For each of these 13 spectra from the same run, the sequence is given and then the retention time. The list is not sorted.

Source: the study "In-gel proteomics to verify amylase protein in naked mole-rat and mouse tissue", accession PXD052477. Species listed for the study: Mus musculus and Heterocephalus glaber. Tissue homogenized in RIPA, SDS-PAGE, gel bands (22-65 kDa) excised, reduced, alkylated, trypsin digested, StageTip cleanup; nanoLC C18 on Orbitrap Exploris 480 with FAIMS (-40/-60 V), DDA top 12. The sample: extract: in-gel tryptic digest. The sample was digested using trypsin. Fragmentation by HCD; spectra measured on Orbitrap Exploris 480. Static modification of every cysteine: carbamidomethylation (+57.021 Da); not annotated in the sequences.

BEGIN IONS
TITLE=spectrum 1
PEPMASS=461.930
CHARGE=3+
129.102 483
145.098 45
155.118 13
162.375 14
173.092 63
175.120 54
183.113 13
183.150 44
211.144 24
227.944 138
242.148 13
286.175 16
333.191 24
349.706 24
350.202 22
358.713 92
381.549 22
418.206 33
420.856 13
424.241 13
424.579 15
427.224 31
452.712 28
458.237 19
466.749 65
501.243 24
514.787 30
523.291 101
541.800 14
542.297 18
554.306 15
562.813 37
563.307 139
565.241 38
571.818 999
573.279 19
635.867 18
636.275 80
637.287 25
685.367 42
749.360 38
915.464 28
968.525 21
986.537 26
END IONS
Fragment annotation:
ion	m/z
y1 +R	175.12
y5²⁺	358.71
y7²⁺ +TD	466.75
y8²⁺ +L	523.29
y9²⁺ +P	571.82
y9³⁺	381.55
y10²⁺ +K	635.87
b2 +[+42.0106]-AK	242.15
y5-H2O²⁺	349.71
y5-NH3²⁺	350.20
y7-NH3	915.46
y7-NH3²⁺	458.24
y9-H2O²⁺	562.81
y9-NH3²⁺	563.31
int. PL-CO	183.15
int. PL	211.14
Best match: [+42.0106]-AKPLTDQEKRR, probability 99%
Another precursor seems to contribute: TALAM[+15.9949]GADR, 2+, precursor 461.23. Ions: b2 173.09, b3 286.18, y4 418.21, y5 565.24, y6 636.28, y7 749.36
Retention time: 13.7 min

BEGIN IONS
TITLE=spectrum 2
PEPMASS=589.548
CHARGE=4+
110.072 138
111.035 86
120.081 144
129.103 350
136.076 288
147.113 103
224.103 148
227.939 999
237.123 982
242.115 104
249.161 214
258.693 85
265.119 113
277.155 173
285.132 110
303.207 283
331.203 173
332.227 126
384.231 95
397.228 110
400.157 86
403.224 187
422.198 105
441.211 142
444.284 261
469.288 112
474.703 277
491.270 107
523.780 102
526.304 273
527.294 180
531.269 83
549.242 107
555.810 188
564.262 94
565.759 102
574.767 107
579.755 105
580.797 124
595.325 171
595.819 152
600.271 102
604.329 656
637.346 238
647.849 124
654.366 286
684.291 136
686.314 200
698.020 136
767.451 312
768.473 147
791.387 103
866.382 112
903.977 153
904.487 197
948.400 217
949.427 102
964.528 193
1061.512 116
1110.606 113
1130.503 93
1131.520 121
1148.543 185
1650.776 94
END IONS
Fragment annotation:
ion	m/z
y1 +K	147.11
y3 +GK	332.23
y4 +H	469.29
y5 +G	526.30
y6 +Q	654.37
y7 +I	767.45
y7²⁺	384.23
y10²⁺ +SAQ	527.29
y11 +G	1110.61
y11²⁺	555.81
y12²⁺ +P	604.33
y12³⁺	403.22
y13²⁺ +S	647.85
y17²⁺	903.98
b2 +TY	265.12
b4 +FH	549.24
b5 +H	686.31
b7 +FD	948.40
b7²⁺	474.70
b9²⁺ +LS	574.77
y1-H2O	129.10
y6-NH3	637.35
y12-H2O²⁺	595.33
y12-NH3²⁺	595.82
b9-H2O	1130.50
b9-H2O²⁺	565.76
a2	237.12
int. SPG-H2O	224.10
int. SPG	242.12
int. PGSAQ	441.21
immonium H	110.07
immonium F	120.08
immonium Y	136.08
y17²⁺+i	904.49
Best match: TYFHHFDLSPGSAQIQGHGKK, probability 99%
Retention time: 32.2 min

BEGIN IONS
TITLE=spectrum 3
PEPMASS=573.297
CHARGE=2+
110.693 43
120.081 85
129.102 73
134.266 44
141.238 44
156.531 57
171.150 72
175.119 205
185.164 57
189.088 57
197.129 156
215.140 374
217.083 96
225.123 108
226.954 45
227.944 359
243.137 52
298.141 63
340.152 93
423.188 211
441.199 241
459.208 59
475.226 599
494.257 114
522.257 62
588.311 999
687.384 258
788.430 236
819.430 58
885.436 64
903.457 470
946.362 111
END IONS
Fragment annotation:
ion	m/z
y1 +R	175.12
y4 +GQD	475.23
y5 +I	588.31
y6 +V	687.38
y7 +T	788.43
y8 +D	903.46
b2 +EL	243.14
b4 +DT	459.21
y8-H2O	885.44
b2-H2O	225.12
b3-H2O	340.15
b4-H2O	441.20
a2	215.14
int. DT-CO	189.09
int. DT	217.08
Best match: ELDTVIGQDR, probability 99%
Retention time: 30.4 min

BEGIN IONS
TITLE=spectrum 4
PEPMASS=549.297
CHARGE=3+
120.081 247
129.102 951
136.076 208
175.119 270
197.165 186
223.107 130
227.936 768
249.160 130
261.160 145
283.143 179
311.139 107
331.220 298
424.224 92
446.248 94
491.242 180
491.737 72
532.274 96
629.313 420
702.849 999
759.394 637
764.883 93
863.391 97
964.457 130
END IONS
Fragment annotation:
ion	m/z
y1 +R	175.12
y2 +R	331.22
y3 +D	446.25
y8²⁺	491.24
y10²⁺ +YL	629.31
y11²⁺ +F	702.85
y12²⁺ +L	759.39
y8-NH3	964.46
int. LF	261.16
int. FY-CO	283.14
int. FY	311.14
int. LFY	424.22
immonium F	120.08
immonium Y	136.08
Best match: KLFYLTFATDDRR, probability 99%
Retention time: 42.5 min

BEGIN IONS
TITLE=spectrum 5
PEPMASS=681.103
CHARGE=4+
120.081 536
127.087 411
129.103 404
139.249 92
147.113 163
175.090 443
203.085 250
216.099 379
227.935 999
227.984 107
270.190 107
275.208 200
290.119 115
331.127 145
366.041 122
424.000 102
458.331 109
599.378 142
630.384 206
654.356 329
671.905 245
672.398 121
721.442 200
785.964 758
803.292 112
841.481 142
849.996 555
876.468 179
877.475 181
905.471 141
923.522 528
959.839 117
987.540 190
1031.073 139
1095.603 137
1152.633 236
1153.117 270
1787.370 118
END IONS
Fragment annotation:
ion	m/z
y1 +K	147.11
y2 +K	275.21
y11²⁺	671.91
y12²⁺ +V	721.44
y13²⁺ +E	785.96
y14²⁺ +Q	850.00
y15²⁺ +F	923.52
y16²⁺ +Q	987.54
y17²⁺ +S	1031.07
y20²⁺ +DGA	1152.63
b2 +AM	203.09
b3 +S	290.12
y1-H2O	129.10
y14-NH3²⁺	841.48
a2	175.09
int. SQ	216.10
int. SQD	331.13
immonium F	120.08
Best match: AMSQDGASQFQEVIRQELELSVKK, probability 99%
Retention time: 47.5 min

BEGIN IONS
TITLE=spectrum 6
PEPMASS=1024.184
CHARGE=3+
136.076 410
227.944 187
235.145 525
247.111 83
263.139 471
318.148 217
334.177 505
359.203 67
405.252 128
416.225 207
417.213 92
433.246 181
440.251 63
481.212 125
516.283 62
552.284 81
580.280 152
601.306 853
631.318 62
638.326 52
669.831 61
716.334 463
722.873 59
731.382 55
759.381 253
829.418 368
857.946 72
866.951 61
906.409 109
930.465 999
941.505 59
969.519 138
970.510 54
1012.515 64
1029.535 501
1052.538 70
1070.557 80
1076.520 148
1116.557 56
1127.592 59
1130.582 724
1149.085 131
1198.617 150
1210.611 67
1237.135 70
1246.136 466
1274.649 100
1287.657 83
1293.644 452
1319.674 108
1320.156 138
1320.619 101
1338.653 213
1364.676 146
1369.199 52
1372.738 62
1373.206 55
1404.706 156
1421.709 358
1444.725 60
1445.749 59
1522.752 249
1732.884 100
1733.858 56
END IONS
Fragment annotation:
ion	m/z
y3 +PSR	359.20
y4 +G	416.23
y6 +GQ	601.31
y7 +D	716.33
y8 +L	829.42
y9 +T	930.47
y10 +V	1029.54
y11 +T	1130.58
y12 +Y	1293.64
y13 +A	1364.68
y14 +G	1421.71
y15 +T	1522.75
y17 +PL	1732.88
y17²⁺	866.95
y22²⁺	1149.09
y24²⁺ +PP	1246.14
y26²⁺ +VM[+15.9949]	1369.20
y27²⁺ +A	1404.71
b2 +YV	263.14
b3 +A	334.18
b4 +V	433.25
b5 +M[+15.9949]	580.28
b12	1338.65
b12²⁺	669.83
y10-NH3	1012.52
y12-H2O²⁺	638.33
y17-H2O²⁺	857.95
y24-H2O²⁺	1237.14
b5-CH4SO	516.28
b12-CH4SO	1274.65
a2	235.15
a4	405.25
a5	552.28
int. VM[+15.9949]	247.11
int. AVM[+15.9949]	318.15
int. QPLT	440.25
int. PPHIGE	631.32
immonium Y	136.08
Best match: YVAVM[+15.9949]PPHIGEQPLTGAYTVTLDGQGPSR, probability 99%
Retention time: 45.0 min

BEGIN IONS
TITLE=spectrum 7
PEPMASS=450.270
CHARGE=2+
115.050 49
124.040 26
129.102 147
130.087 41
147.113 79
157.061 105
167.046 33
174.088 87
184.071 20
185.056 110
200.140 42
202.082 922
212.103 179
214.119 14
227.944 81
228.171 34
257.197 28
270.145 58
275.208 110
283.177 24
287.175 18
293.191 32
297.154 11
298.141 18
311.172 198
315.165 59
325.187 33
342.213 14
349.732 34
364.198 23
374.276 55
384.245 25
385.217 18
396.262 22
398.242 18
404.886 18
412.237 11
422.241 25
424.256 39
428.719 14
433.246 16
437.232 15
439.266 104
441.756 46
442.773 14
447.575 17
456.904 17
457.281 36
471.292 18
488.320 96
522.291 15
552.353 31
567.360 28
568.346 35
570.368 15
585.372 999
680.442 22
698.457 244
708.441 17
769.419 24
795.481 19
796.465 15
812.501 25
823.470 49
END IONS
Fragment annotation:
ion	m/z
y1 +K	147.11
y2 +K	275.21
y3 +V	374.28
y6 +QPV	698.46
y6²⁺	349.73
b2 +NS	202.08
y1-H2O	129.10
y1-NH3	130.09
y2-H2O	257.20
y7-H2O²⁺	384.25
b2-H2O	184.07
b2-NH3	185.06
a2	174.09
precursor-NH3²⁺	441.76
int. QPV	325.19
int. QPVV	424.26
Best match: NSQPVVKK, probability 90%
Retention time: 20.8 min

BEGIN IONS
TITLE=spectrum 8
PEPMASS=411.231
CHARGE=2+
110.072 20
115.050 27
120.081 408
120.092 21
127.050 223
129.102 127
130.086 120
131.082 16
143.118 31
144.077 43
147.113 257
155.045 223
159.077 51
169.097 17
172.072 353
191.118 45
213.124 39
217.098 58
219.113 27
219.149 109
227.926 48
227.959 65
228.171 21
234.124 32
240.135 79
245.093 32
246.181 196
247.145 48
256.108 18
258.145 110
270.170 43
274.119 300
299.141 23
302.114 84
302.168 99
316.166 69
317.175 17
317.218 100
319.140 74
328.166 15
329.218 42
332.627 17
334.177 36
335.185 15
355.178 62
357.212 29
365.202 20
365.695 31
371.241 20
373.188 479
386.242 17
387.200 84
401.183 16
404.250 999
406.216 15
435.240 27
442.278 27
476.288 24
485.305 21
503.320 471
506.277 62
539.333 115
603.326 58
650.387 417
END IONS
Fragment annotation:
ion	m/z
y1 +K	147.11
y2 +V	246.18
y3 +A	317.22
y4 +S	404.25
y5 +V	503.32
y6 +F	650.39
b2 +GN	172.07
b3 +F	319.14
y1-H2O	129.10
y1-NH3	130.09
y2-H2O	228.17
y4-H2O	386.24
y5-H2O	485.31
b2-NH3	155.05
b3-NH3	302.11
b4-NH3	401.18
a2	144.08
int. SA-CO	131.08
int. SA	159.08
int. FV-CO	219.15
int. VSA-H2O	240.14
int. FV	247.15
int. VSA	258.15
int. FVS-H2O	316.17
int. FVS	334.18
int. VSAV	357.21
immonium F	120.08
Best match: GNFVSAVK, probability 99%
Retention time: 25.4 min

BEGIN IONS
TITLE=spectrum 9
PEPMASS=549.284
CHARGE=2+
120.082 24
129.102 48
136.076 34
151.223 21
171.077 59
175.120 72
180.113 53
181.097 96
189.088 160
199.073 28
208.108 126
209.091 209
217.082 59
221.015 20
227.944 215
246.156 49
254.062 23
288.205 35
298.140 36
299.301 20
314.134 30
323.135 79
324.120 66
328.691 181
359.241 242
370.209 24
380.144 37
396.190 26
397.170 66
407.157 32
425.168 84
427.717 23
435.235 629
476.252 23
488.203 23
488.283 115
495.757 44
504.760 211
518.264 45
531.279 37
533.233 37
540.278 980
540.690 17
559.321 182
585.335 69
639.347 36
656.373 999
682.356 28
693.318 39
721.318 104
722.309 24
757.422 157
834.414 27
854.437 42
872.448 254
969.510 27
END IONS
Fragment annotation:
ion	m/z
y2 +RA	246.16
y3 +L	359.24
y4 +E	488.28
y5 +A	559.32
y6 +P	656.37
y6²⁺	328.69
y7 +T	757.42
y8 +D	872.45
y9 +P	969.51
b9²⁺	504.76
y6-NH3	639.35
y7-H2O²⁺	370.21
y8-H2O	854.44
y9-H2O²⁺	476.25
b2-H2O	208.11
b2-NH3	209.09
b3-H2O	323.14
b3-NH3	324.12
b4-NH3	425.17
b7-H2O	721.32
b9-H2O²⁺	495.76
precursor-H2O²⁺	540.28
int. DT-CO	189.09
int. DT-H2O	199.07
int. DT	217.08
int. PAE	298.14
int. PDT	314.13
Best match: QPDTPAELRA, probability 99%
Retention time: 26.5 min

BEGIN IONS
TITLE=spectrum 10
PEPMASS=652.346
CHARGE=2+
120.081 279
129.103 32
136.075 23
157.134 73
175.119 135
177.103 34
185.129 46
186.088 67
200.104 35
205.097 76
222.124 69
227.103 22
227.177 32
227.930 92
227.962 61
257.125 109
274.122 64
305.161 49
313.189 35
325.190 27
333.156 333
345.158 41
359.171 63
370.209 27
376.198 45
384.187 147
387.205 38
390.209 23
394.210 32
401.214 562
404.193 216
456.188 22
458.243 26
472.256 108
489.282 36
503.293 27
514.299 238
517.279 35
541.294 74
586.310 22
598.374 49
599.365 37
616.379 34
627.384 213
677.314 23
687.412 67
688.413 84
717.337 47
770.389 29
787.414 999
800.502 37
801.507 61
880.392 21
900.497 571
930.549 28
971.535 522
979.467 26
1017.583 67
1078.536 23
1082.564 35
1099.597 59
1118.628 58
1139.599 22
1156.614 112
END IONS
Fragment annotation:
ion	m/z
y1 +R	175.12
y3 +PE	401.21
y4 +L	514.30
y5 +L	627.38
y6 +C	787.41
y6²⁺	394.21
y7 +I	900.50
y8 +A	971.54
y9 +Q	1099.60
y10 +G	1156.61
b2 +FG	205.10
b3 +Q	333.16
b4 +A	404.19
b5 +I	517.28
b6 +C	677.31
y3-NH3	384.19
y6-NH3	770.39
y9-NH3	1082.56
y9-H2O²⁺	541.29
y10-NH3	1139.60
a2	177.10
a3	305.16
a4	376.20
a5	489.28
int. GQ	186.09
int. QA	200.10
int. PE	227.10
int. LL	227.18
int. GQA	257.13
int. IC	274.12
int. QAI	313.19
int. AIC	345.16
int. GQAI	370.21
int. ICL	387.21
int. AICL	458.24
immonium F	120.08
Best match: FGQAICLLPER, probability 99%
Another precursor seems to contribute: ALTSEIALLQSR, 2+, precursor 651.38. Ions: b2 185.13, y3 390.21, y4 503.29, y5 616.38, y6 687.41, y7 800.50
Retention time: 43.8 min

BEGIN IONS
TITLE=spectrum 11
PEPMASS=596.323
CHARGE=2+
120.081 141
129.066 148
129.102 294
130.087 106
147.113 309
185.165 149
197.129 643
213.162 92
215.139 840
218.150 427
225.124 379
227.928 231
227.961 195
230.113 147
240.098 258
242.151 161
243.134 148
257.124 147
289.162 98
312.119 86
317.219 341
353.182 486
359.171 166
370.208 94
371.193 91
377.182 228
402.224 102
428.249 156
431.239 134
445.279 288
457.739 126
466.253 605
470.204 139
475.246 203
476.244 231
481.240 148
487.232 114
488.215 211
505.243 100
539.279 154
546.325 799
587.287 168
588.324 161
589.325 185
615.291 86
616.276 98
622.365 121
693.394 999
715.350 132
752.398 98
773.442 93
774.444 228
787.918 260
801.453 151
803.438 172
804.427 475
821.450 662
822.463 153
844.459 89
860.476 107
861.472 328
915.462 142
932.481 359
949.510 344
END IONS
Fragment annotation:
ion	m/z
y1 +K	147.11
y2 +A	218.15
y3 +V	317.22
y4 +Q	445.28
y5 +T	546.33
y6 +F	693.39
y7 +Q	821.45
y8 +Q	949.51
b2 +EL	243.13
b3 +Q	371.19
y1-H2O	129.10
y1-NH3	130.09
y4-NH3	428.25
y7-H2O	803.44
y7-NH3	804.43
y7-H2O²⁺	402.22
y8-NH3	932.48
y8-H2O²⁺	466.25
b2-H2O	225.12
b3-H2O	353.18
b4-H2O	481.24
a2	215.14
int. TQ	230.11
int. LQ	242.15
int. QQ	257.12
int. QFT-H2O	359.17
int. LQQ	370.21
int. QFT	377.18
int. QQFT	505.24
immonium F	120.08
Best match: ELQQFTQVAK, probability 99%
Retention time: 31.9 min

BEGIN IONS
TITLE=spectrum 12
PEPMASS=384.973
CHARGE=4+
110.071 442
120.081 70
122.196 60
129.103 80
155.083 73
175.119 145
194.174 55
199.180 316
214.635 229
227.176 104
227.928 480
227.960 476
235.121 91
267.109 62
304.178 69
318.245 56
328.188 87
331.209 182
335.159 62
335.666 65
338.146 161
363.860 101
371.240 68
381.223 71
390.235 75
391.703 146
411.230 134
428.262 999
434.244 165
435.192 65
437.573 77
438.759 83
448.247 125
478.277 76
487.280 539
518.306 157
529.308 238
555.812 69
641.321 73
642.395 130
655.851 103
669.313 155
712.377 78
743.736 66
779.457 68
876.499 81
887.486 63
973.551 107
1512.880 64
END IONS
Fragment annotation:
ion	m/z
y1 +R	175.12
y3 +GV	331.21
y4 +P	428.26
y4²⁺	214.64
y5 +T	529.31
y6 +L	642.40
y7 +H	779.46
y7²⁺	390.24
y8 +P	876.50
y8²⁺	438.76
y9 +P	973.55
y9²⁺	487.28
y10²⁺ +H	555.81
y12²⁺ +AE	655.85
y12³⁺	437.57
b2 +LL	227.18
b8²⁺	448.25
y4-NH3	411.23
y7-H2O²⁺	381.22
y9-H2O²⁺	478.28
a2	199.18
int. PG	155.08
int. HP	235.12
int. EH	267.11
int. AEH	338.15
immonium H	110.07
Best match: LLAEHPPHLTPGVR, probability 99%
Retention time: 31.2 min

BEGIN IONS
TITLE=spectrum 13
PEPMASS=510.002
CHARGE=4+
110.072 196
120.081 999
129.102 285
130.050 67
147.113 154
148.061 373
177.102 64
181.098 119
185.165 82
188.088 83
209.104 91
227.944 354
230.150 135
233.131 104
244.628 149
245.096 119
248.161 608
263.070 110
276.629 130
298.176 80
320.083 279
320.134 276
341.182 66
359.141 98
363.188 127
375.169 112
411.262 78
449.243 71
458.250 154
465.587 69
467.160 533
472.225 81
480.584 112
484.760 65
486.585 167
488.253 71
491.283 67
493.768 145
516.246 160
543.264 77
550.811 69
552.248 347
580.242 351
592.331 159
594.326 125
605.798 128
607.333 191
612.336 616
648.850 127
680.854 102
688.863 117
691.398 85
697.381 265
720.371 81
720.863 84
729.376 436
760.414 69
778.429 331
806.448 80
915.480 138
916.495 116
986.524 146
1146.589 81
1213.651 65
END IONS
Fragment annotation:
ion	m/z
y1 +K	147.11
y2 +T	248.16
y3 +D	363.19
y4 +K	491.28
y5 +T	592.33
y6 +V	691.40
y7 +S	778.43
y8 +H	915.48
y8²⁺	458.25
y9 +A	986.52
y9²⁺	493.77
y11 +NL	1213.65
y11²⁺	607.33
y12²⁺ +M[+15.9949]	680.85
y13²⁺ +P	729.38
y13³⁺	486.59
b4	467.16
b5 +I	580.24
y1-H2O	129.10
y2-H2O	230.15
y7-H2O	760.41
y8-H2O²⁺	449.24
y9-H2O²⁺	484.76
y12-CH4SO²⁺	648.85
y13-CH4SO²⁺	697.38
y13-H2O²⁺	720.37
y13-NH3²⁺	720.86
b5-CH4SO	516.25
a2	177.10
a5	552.25
int. AH	209.10
int. PM[+15.9949]	245.10
int. DM[+15.9949]	263.07
int. PM[+15.9949]N	359.14
int. M[+15.9949]NL	375.17
int. IPM[+15.9949]N	472.23
int. PM[+15.9949]NLA	543.26
immonium H	110.07
immonium F	120.08
Best match: FGDM[+15.9949]IPM[+15.9949]NLAHSVTKDTK, probability 99%
Retention time: 35.0 min